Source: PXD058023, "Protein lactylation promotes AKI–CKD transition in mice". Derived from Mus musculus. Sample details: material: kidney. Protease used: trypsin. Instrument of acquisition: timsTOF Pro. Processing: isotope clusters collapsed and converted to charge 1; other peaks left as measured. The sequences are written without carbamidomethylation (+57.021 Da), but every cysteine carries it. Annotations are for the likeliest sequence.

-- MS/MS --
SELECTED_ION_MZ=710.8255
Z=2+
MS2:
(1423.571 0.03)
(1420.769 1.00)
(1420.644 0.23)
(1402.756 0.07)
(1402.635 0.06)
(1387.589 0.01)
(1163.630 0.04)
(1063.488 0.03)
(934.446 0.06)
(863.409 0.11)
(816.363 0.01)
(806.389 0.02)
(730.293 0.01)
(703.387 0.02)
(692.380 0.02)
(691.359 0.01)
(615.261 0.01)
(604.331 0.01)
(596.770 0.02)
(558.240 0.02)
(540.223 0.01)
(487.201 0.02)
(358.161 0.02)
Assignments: {"604.331": "y5", "691.359": "y6", "806.389": "y7", "863.409": "y8", "934.446": "y9", "1063.488": "y10", "596.770": "y11²⁺", "358.161": "b3", "487.201": "b4", "558.240": "b5", "615.261": "b6", "730.293": "b7", "1420.644": "precursor"}
Plausible peptides: {"DLEEAGDSGADK(hib)K": "85%", "something unlisted": "15%"}
Mods: hydroxyisobutyrylation on K12; Molecular formula: C57H93N15O27; Mass error: -0.1 ppm; Bond coverage: 7 of 12; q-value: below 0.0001; Taxon: Mus musculus; Precursor neutral mass: 1419.636 Da